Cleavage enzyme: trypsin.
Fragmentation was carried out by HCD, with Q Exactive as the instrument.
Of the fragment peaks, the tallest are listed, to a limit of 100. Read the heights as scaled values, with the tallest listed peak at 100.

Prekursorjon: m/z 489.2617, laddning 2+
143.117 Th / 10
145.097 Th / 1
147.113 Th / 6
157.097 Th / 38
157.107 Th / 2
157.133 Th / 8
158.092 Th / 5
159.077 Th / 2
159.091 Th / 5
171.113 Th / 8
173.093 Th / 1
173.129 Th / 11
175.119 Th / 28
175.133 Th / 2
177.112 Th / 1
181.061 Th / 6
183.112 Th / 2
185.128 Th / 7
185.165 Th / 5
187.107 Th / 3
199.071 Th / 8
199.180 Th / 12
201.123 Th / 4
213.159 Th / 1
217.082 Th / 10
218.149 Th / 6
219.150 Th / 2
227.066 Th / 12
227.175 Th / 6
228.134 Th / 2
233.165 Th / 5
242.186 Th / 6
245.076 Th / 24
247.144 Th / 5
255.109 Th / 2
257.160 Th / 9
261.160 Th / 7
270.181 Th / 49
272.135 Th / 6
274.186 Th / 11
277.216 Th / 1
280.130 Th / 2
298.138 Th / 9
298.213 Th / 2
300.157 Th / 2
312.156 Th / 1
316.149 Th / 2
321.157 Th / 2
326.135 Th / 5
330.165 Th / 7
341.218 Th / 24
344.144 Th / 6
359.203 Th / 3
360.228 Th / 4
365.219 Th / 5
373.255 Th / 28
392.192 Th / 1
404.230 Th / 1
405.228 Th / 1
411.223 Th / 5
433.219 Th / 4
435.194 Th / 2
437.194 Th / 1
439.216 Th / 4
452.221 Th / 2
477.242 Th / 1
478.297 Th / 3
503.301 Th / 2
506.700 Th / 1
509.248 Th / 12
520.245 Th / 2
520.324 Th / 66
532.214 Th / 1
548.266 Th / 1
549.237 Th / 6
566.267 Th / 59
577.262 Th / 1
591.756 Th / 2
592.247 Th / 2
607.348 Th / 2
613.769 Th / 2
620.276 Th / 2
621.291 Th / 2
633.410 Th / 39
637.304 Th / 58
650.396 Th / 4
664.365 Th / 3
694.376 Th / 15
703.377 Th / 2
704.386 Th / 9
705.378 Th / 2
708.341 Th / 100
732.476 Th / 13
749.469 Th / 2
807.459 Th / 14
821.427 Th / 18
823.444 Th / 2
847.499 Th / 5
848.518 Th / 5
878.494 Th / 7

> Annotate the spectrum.
175.12 (y1), 452.22 (y3), 509.25 (y4), 566.27 (y5), 637.30 (y6), 708.34 (y7), 821.43 (y8), 157.10 (b1), 270.18 (b2), 341.22 (b3), 157.11 (y1-H2O), 158.09 (y1-NH3), 272.14 (y2-NH3), 435.19 (y3-NH3), 549.24 (y5-NH3), 620.28 (y6-NH3), 242.19 (a2), 157.13 (int IA-CO), 185.13 (int IA)

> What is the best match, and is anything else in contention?
[+43.0058]-LIAAGGYNR - 0.90

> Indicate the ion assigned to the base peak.
For m/z 708.341, the assignment is y7: the last 7 residues (AAGGYNR), charge 1+.

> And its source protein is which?
Influenza virus NS1A binding protein (Predicted), isoform CRA_b (Ivns1abp, A6ICS0), residues 370 to 378; it is shared, with other genes numbering 1.

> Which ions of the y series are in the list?
y1, y3, y4, y5, y6, y7 and y8.

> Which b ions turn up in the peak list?
b1, b2 and b3.